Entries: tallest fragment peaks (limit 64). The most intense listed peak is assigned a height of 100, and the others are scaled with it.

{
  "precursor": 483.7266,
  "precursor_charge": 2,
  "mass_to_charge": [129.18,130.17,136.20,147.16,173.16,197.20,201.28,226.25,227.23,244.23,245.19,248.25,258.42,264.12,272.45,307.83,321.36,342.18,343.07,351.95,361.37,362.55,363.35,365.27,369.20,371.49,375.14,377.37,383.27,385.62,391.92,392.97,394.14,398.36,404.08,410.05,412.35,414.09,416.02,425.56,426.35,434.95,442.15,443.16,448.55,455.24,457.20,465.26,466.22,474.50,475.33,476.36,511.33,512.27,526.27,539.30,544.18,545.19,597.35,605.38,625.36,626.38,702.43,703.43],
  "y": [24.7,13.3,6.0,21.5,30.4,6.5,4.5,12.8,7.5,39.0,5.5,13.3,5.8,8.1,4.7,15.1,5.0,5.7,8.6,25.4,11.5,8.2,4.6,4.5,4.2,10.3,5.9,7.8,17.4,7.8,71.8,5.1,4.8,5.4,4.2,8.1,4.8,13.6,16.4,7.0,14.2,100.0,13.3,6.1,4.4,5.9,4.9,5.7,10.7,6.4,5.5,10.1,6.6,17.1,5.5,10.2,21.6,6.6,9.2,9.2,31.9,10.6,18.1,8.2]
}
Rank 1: not identified

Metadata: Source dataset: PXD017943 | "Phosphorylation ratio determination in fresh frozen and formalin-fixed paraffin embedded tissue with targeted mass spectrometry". The origin of the sample is Homo sapiens. Experimental condition: material: fresh frozen brain tissue; clinical group: normal brain. Measurements were performed with Orbitrap Fusion Lumos as the instrument. Low-resolution MS/MS; allow 0.5 m/z on fragment masses.